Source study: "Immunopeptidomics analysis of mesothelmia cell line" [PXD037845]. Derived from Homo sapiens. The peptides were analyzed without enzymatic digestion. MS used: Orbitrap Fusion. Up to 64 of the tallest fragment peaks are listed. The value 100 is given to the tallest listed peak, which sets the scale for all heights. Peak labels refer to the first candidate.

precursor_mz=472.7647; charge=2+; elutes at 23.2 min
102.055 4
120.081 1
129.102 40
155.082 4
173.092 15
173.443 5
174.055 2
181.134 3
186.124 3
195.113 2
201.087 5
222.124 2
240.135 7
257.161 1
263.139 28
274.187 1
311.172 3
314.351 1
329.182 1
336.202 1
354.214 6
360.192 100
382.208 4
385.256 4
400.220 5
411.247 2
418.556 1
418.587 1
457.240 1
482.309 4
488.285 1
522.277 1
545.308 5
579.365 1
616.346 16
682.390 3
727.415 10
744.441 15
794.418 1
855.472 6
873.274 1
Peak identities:
263.139  y2
360.192  y3
488.285  y4
545.308  y5
616.346  y6
744.441  y7
201.087  b2
329.182  b3
400.220  b4
457.240  b5
682.390  b7
727.415  y7-NH3
855.472  y8-H2O
311.172  b3-H2O
382.208  b4-H2O
173.092  a2
186.124  GK internal
195.113  PP internal
257.161  KAG internal
354.214  AGKP internal
385.256  KAGK internal
102.055  imm. E
120.081  imm. F
Possible sequences:
* AEKAGKPPF 99%
Error: +2.3 ppm | Share of listed intensity explained: 75% | Backbone bonds with an ion: 6 of 8 | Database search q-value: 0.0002 | Protein: Dystonin (DST, Q03001) | Residues: 1463-1471 | Observed mass: 943.515 Da | Order not fixed by the main ion series: A1-E2, P8-F9